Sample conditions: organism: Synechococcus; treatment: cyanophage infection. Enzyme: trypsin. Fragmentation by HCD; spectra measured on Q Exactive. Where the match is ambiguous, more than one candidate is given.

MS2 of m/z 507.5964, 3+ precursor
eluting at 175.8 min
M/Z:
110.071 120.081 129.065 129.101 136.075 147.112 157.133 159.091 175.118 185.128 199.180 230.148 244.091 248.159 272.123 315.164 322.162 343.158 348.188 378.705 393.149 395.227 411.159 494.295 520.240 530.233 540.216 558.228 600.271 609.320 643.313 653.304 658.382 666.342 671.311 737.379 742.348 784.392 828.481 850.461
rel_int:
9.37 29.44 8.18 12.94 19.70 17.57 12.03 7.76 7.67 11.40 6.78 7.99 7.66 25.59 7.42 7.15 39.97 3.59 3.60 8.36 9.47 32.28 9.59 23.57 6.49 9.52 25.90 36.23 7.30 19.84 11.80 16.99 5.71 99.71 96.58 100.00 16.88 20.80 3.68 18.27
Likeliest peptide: [+57.0215]-AGREEALMQRFR - 20% / AGRE[+57.0215]EALMQRFR - 5% / AGREE[+57.0215]ALMQRFR - 5% / another sequence or form - 70%
These differ only in where the modification sits.
Peak annotations for the first candidate: 175.118 y1, 737.379 y5, 850.461 y6, 129.065 b1, 600.271 b5, 671.311 b6, 784.392 b7, 653.304 b6-H2O, 643.313 a6, 120.081 F immonium